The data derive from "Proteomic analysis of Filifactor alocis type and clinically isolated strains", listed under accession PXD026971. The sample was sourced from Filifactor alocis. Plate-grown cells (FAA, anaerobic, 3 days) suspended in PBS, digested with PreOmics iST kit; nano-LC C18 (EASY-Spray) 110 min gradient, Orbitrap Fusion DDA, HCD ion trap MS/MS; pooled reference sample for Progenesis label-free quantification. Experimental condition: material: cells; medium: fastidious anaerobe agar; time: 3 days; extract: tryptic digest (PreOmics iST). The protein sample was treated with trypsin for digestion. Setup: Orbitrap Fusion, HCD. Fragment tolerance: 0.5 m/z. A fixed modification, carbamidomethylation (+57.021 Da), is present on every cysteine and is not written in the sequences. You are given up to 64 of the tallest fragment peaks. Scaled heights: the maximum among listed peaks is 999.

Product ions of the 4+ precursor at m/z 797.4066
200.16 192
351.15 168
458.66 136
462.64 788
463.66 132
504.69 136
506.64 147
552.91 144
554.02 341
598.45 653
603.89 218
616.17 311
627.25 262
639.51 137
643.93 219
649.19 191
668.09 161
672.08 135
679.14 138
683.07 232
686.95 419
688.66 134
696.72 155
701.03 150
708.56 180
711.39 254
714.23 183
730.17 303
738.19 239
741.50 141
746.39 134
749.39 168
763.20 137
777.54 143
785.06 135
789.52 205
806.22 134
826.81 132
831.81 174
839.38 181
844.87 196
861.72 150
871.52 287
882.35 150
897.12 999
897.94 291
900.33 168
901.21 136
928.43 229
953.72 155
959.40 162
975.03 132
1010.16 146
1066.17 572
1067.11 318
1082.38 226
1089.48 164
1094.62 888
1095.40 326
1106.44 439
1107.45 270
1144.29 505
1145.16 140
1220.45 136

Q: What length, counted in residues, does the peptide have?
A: The peptide is 30 residues long.

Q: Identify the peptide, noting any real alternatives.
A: QAIDGDTAQVGPQIGEHLHLPAVTYAEDIK
Estimated confidence: high, 99%

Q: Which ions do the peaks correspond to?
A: 897.12 = y16^2; 1094.62 = y20^2; 598.45 = y16^3; 1066.17 = y19^2; 1144.29 = y21^2; 1106.44 = y10; 554.02 = y10^2; 730.17 = y20^3; 1107.45 = y10 13C; 711.39 = y19^3; 738.19 = y6; 200.16 = b2; 839.38 = y7; 900.33 = b9; 1089.48 = b21^2 or y10-NH3; 953.72 = y17^2; 882.35 = b9-H2O; 679.14 = y12^2 or y18^3; 763.20 = y21^3

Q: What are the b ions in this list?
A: b2 and b9.

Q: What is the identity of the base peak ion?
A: The ion y16^2 gives the peak at m/z 897.12; it corresponds to the last 16 residues (GEHLHLPAVTYAEDIK), charge 2+.

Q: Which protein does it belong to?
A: Electron transfer flavoprotein small subunit (HMPREF0389_00743, D6GPX0), residues 118 to 147.